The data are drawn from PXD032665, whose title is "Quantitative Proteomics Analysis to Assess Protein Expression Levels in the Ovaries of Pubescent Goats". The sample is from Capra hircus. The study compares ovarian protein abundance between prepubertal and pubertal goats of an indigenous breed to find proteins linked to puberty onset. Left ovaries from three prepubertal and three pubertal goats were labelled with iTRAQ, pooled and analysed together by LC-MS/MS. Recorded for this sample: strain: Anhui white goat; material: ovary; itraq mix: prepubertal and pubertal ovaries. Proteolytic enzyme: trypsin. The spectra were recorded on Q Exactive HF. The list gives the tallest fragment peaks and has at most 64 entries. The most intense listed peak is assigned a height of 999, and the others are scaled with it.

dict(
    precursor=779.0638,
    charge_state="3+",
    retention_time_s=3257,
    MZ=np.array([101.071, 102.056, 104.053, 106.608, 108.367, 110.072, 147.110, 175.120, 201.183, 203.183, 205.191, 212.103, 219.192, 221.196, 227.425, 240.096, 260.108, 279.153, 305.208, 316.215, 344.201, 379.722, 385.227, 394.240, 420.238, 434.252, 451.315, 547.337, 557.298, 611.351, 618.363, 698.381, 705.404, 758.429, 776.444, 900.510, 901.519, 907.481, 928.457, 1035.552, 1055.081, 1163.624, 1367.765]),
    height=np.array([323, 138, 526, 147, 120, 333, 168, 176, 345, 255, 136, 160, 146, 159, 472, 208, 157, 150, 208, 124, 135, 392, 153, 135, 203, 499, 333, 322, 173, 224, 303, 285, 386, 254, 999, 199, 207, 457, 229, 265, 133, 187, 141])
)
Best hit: (itraq8)-EIASAMQQMLTESC(cam)K(itraq8)
Probability correct: 0.99
Other contenders: nothing close
Mods: an iTRAQ 8-plex tag on the N-terminus, carbamidomethylation on C14 and an iTRAQ 8-plex tag on K15 | Chemical formula: C83[13C]14H167N25[15N]2O32S3 | Calculated monoisotopic mass: 2334.1843 Da | Mass error: -6.3 ppm | Share of listed intensity explained: 49% | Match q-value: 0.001 | Protein match: Leucine rich repeat and sterile alpha motif containing 1 (LRSAM1, A0A452EAE3) | Position in protein: 384-398 | Protein's organism: Capra hircus | Observed mass: 2334.170 Da | Order not fixed by the main ion series: A3-S4, Q8-L10, T11-E12
Fragment annotation: 451.315 = y1; 611.351 = y2; 698.381 = y3; 928.457 = y5; 434.252 = b1; 547.337 = b2; 705.404 = b4; 776.444 = b5; 907.481 = b6; 1035.552 = b7; 758.429 = b5-18; 260.108 = int. MQ; 101.071 = immonium Q; 102.056 = immonium E; 104.053 = immonium M